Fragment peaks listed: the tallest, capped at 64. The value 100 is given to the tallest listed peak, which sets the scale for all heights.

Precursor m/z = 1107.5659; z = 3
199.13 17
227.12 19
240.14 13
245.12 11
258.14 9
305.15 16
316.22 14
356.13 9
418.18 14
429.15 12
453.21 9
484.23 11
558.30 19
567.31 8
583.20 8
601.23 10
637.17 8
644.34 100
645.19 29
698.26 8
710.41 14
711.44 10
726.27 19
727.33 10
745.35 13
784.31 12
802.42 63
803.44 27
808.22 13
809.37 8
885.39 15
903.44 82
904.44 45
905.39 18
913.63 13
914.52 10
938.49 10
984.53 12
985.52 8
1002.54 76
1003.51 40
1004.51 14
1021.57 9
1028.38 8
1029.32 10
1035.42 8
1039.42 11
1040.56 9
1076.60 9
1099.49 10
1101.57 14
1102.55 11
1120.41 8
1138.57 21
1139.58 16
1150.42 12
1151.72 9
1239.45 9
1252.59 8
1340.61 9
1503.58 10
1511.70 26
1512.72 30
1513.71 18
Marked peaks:
mz,ion
644.34,y6
903.44,y9
1002.54,y10
802.42,y8
904.44,y9 isotope
1003.51,y10 isotope
1512.72,b14 isotope
645.19,y6 isotope
803.44,y8 isotope
1511.70,b14
1138.57,b10
227.12,b2
199.13,a2
305.15,y3
1139.58,b10 isotope
885.39,y9-H2O
1101.57,y11
418.18,y4
710.41,b6
745.35,y7
984.53,y10-H2O
484.23,b4
1039.42,b9
1102.55,y11 isotope
938.49,b8
1340.61,b12
1021.57,b9-H2O
356.13,b3 or b6++
1252.59,y12
Peptide: IIEKPEPMTVTTGNPFALEC(triox)VVTGTPELSAK (0.90)
Elemental formula: C145H238N34O50S2 | Precursor error: +5.8 ppm | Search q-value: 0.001 | Protein match: Titin (TTN, Q8WZ42) | Location: 7574-7604 | Order not fixed by the main ion series: E3-K4, P5-E6, P7-M8, G13-N14, P15-E19, P26-E27, S29-K31

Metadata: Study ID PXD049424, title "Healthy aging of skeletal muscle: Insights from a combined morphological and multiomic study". In terms of species, the sample is from Homo sapiens. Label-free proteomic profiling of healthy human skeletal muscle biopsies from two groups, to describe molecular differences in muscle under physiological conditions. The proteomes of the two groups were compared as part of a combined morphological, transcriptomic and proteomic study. Recorded for this sample: material: skeletal muscle biopsy; clinical group: healthy (no neuromuscular disorder); extract: whole tissue protein lysate, tryptic digest. Protein cleavage by trypsin. Peptides were fragmented with HCD and the spectra were recorded on Orbitrap Fusion Lumos. Fragment tolerance: 0.5 m/z.